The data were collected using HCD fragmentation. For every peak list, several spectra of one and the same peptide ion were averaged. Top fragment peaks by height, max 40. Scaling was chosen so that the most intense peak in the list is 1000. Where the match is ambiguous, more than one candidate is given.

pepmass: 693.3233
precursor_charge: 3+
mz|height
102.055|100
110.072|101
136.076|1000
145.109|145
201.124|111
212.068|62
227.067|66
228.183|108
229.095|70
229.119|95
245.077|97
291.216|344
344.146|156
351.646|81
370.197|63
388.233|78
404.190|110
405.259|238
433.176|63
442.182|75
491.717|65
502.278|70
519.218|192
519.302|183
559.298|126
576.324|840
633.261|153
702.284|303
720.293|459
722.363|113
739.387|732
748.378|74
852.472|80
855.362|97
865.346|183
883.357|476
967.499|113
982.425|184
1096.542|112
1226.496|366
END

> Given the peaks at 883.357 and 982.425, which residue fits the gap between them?
Gap of 99.068 observed, consistent with residue mass 99.068 for valine (V).

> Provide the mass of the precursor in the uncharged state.
With 1.00728 as the proton mass, (m/z − 1.00728) × 3 = 2076.948 Da.

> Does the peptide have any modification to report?
Yes, the peptide bears an iTRAQ 4-plex tag on the N-terminus and an iTRAQ 4-plex tag on K16.

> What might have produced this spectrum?
(itraq4)-SGDDNSYVEDIYGNNK(itraq4) 99%

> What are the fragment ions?
102.055 → imm E
136.076 → imm Y
145.109 → tag ion
201.124 → int VE-CO
227.067 → int ED-H2O
229.095 → int NN
229.119 → int VE
245.077 → int ED
291.216 → y1
344.146 → int VED
370.197 → y5 2+
388.233 → y2-NH3
404.190 → b3
405.259 → y2
502.278 → y3-NH3
519.218 → b4
519.302 → y3
559.298 → y4-NH3
576.324 → y4
633.261 → b5
702.284 → b6-H2O
720.293 → b6
722.363 → y5-NH3
739.387 → y5
852.472 → y6
855.362 → a7
865.346 → b7-H2O
883.357 → b7
967.499 → y7
982.425 → b8
1096.542 → y8
1226.496 → b10

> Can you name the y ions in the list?
y1, y2, y3, y4, y5, y6, y7 and y8.

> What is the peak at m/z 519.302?
m/z 519.302 = y3; the last 3 residues (NNK), charge 1+.

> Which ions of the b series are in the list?
b3, b4, b5, b6, b7, b8 and b10.